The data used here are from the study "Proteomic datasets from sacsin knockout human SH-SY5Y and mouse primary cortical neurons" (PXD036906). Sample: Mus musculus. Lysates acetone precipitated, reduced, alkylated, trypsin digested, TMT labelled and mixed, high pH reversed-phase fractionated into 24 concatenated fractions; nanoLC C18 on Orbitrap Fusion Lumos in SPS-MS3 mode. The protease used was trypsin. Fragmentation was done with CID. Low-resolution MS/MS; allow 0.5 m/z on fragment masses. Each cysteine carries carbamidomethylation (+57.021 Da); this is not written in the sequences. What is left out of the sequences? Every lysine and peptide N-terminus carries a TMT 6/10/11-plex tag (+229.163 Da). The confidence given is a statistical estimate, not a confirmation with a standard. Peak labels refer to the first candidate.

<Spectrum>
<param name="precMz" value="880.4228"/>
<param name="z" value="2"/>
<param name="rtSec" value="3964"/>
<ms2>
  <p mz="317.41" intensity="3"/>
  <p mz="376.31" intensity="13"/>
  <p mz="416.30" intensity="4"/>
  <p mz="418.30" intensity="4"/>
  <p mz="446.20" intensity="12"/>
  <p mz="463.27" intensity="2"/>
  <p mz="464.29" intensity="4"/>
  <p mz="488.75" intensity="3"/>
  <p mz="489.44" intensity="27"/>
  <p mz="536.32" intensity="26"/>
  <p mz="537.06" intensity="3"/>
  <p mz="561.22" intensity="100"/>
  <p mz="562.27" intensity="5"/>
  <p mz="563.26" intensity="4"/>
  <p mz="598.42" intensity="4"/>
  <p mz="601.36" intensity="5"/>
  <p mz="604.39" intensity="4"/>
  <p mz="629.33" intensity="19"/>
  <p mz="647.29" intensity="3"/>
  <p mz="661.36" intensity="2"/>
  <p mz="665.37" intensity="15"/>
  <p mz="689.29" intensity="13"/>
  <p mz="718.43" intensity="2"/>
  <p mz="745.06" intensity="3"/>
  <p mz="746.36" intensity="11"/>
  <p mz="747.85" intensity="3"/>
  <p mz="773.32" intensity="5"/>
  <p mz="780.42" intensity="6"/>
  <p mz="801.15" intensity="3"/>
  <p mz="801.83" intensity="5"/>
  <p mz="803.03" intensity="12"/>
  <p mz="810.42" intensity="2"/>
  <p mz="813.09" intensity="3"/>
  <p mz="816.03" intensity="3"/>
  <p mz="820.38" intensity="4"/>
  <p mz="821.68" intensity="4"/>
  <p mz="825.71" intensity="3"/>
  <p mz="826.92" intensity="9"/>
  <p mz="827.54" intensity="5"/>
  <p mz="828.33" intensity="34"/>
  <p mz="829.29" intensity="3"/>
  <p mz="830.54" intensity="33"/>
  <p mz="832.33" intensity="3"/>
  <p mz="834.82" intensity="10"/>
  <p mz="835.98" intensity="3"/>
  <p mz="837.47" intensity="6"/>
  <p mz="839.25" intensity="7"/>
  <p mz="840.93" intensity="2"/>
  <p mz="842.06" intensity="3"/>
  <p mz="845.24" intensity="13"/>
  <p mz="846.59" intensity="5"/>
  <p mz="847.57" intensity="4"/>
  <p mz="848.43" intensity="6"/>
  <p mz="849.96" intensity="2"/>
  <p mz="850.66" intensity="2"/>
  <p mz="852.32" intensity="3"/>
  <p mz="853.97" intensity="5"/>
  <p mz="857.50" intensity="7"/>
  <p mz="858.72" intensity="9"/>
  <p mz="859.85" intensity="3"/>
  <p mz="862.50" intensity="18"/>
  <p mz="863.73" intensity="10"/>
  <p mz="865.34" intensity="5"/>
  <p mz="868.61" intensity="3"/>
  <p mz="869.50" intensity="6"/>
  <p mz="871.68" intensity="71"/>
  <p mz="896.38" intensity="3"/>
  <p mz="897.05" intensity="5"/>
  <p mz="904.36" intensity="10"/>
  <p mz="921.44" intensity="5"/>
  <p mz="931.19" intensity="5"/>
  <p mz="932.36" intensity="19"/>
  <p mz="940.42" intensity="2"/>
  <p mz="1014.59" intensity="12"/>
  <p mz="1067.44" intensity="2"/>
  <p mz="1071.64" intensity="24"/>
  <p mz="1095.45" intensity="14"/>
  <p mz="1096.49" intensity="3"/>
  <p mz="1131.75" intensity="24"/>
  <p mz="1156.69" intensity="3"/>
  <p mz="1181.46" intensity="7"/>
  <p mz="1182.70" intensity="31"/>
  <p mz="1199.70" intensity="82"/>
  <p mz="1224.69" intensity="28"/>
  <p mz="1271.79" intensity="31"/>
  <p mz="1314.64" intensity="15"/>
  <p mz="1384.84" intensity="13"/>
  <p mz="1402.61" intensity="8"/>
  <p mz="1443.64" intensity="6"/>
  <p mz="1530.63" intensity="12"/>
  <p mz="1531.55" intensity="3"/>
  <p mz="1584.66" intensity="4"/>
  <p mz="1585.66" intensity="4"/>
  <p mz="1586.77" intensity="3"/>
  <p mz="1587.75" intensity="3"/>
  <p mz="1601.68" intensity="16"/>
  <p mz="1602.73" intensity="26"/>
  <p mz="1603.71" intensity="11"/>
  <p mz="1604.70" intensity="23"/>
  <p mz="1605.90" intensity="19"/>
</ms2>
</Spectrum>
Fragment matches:
mz,ion
376.31,y_1 +K
536.32,y_2 +C
665.37,y_3 +E
828.33,y_4 +Y
1014.59,y_5 +W
1071.64,y_6 +G
1199.70,y_7 +Q
1314.64,y_8 +D
1443.64,y_9 +E
317.41,b_1 +S
446.20,b_2 +E
561.22,b_3 +D
689.29,b_4 +Q
746.36,b_5 +G
932.36,b_6 +W
1095.45,b_7 +Y
1224.69,b_8 +E
647.29,y_3-H2O
810.42,y_4-H2O
418.30,a_2
661.36,a_4
904.36,a_6
871.68,precursor-H2O++
562.27,b_3 iso1
829.29,y_4 iso1
1096.49,b_7 iso1
Best hit: SEDQGWYECK
Probability correct: 0.99
Alternatives: nothing close
Chemical formula: C71[13C]8H116N16[15N]2O25S
Error: +1.2 ppm
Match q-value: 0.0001
Protein match: Protein turtle homolog B (Igsf9b, E9PZ19)
Protein's organism: Mus musculus